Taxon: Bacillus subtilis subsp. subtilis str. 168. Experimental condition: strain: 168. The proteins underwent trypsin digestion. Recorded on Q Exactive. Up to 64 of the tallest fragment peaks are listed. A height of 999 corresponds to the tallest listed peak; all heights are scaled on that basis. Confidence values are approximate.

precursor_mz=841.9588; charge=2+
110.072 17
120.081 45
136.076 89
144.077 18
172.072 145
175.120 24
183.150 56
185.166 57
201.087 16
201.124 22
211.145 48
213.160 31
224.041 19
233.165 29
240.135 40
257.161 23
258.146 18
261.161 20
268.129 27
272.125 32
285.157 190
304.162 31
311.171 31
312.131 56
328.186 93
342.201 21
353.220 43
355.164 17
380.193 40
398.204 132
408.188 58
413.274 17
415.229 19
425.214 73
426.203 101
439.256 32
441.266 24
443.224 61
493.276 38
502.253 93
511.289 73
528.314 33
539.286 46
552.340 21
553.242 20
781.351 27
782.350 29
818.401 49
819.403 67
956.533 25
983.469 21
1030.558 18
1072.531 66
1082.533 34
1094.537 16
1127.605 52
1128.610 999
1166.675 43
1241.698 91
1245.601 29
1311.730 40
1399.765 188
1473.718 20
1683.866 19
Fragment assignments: 175.120 (y1), 304.162 (y2), 818.401 (y7), 1030.558 (y9), 1127.605 (y10), 1311.730 (y12), 172.072 (b2), 285.157 (b3), 443.224 (b5), 268.129 (b3-NH3), 355.164 (b4-NH3), 425.214 (b5-H2O), 426.203 (b5-NH3), 539.286 (b6-NH3), 144.077 (a2), 257.161 (a3), 415.229 (a5), 240.135 (GIS-H2O internal), 258.146 (GIS internal)
Rank 1: NGISALPLVGNLTEER
Confidence: high
Modifications: none
Theoretical neutral mass: 1681.8999 Da
Share of listed intensity explained: 25%
Bond coverage: 9 of 15
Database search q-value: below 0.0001
Species: Bacillus subtilis
Neutral mass: 1681.903 Da
Order not fixed by the main ion series: N1-G2, L8-V9, G10-E14